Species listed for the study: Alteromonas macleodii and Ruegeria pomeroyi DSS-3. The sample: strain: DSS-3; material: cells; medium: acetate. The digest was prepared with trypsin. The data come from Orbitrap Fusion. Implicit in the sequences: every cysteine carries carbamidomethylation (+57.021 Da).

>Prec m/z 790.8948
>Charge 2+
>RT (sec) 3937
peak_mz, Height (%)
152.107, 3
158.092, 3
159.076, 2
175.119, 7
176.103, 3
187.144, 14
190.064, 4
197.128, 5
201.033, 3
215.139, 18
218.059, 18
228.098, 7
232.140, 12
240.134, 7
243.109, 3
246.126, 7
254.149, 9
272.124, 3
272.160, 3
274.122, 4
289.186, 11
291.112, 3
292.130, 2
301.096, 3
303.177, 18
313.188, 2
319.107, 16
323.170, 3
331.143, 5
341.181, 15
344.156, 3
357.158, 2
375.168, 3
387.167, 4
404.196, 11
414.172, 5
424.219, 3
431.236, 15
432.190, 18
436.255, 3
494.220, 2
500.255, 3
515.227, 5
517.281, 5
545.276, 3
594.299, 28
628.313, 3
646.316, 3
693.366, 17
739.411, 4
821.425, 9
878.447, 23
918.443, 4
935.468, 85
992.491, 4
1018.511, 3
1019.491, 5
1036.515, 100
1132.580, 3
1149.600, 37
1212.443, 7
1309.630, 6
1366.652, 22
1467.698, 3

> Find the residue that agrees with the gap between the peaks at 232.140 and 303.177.
Taking the difference yields 71.037, in agreement with alanine (A), residue mass 71.037.

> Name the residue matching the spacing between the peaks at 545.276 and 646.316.
A residue mass of 101.048, that of threonine (T), matches the observed gap of 101.040.

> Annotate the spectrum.
175.119 (y1 +R) | 232.140 (y2 +G) | 303.177 (y3 +A) | 431.236 (y4 +Q) | 594.299 (y5 +Y) | 693.366 (y6 +V) | 821.425 (y7 +Q) | 878.447 (y8 +G) | 935.468 (y9 +G) | 1036.515 (y10 +T) | 1149.600 (y11 +L) | 1309.630 (y12 +C) | 1366.652 (y13 +G) | 1467.698 (y14 +T) | 215.139 (b2 +LT) | 272.160 (b3 +G) | 432.190 (b4 +C) | 545.276 (b5 +L) | 646.316 (b6 +T) | 158.092 (y1-17) | 918.443 (y9-17) | 1018.511 (y10-18) | 1019.491 (y10-17) | 1132.580 (y11-17) | 197.128 (b2-18) | 254.149 (b3-18) | 628.313 (b6-18) | 187.144 (a2) | 404.196 (a4) | 517.281 (a5) | 159.076 (internal-TG) | 190.064 (internal-GC-28) | 218.059 (internal-GC) | 243.109 (internal-GGQ) | 246.126 (internal-CL-28) | 274.122 (internal-CL) | 292.130 (internal-YQ) | 301.096 (internal-TGC-18) | 319.107 (internal-TGC) | 331.143 (internal-GCL) | 344.156 (internal-TGGQ) | 357.158 (internal-CLT-18) | 375.168 (internal-CLT)

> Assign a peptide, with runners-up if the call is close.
{"LTGCLTGGQVYQAGR": "99%"}

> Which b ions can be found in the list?
b2, b3, b4, b5 and b6.

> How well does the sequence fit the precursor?
The theoretical value, m/z 790.8961, yields a relative error of -1.7 ppm.

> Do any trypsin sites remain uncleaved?
No missed sites.

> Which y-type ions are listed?
y1, y2, y3, y4, y5, y6, y7, y8, y9, y10, y11, y12, y13 and y14.